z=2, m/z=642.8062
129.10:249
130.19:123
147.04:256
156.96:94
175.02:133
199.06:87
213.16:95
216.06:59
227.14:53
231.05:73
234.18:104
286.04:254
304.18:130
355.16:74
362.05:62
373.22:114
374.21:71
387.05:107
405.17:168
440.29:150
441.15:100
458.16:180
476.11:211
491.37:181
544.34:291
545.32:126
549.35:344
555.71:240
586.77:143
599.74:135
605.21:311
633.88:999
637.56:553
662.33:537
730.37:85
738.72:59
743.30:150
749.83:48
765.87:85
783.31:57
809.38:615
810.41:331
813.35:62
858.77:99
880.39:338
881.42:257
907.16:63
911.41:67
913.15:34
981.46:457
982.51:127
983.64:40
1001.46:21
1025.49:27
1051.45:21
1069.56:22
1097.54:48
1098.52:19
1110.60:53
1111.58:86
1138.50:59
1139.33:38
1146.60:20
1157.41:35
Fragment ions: y1-H2O 129.10, y1 or a2 147.04, b2-H2O 156.96, b2 175.02, y2-H2O 216.06, y2 234.18, b3-H2O 286.04, b3 304.18, b4-H2O 387.05, b4 405.17, b5-H2O 458.16, b5 or y4 476.11, y9++ 491.37, y10++ 555.71, y11++ 599.74, y5 605.21, p-H2O++ 633.88, y6 662.33, y7 809.38, y7 isotope 810.41, y8 880.39, y9 981.46, y9 isotope 982.51, b10 1051.45, y10 1110.60, b11 1138.50, b11 isotope 1139.33
Candidate: SSETAFGENKSK
Match probability: 0.99
Elemental formula: C53H85N15O22 | Calculated mass: 1283.5994 Da | Share of listed intensity explained: 62% | From protein: 5-azacytidine-induced protein 2 (Azi2, Q9QYP6) | Residues: 370-381 | Organism: Mus musculus | Residues the ladder does not order: E8-K10

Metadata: Origin (species): Mus musculus. Recorded for this sample: strain: Swiss; material: brain synaptic membrane fraction; time: postnatal day 15; extract: immunoprecipitation, on-bead tryptic digest. The protease here was trypsin. Precursors were fragmented using HCD; instrument: Orbitrap Fusion Lumos. Fragment m/z values are accurate only to about 0.5.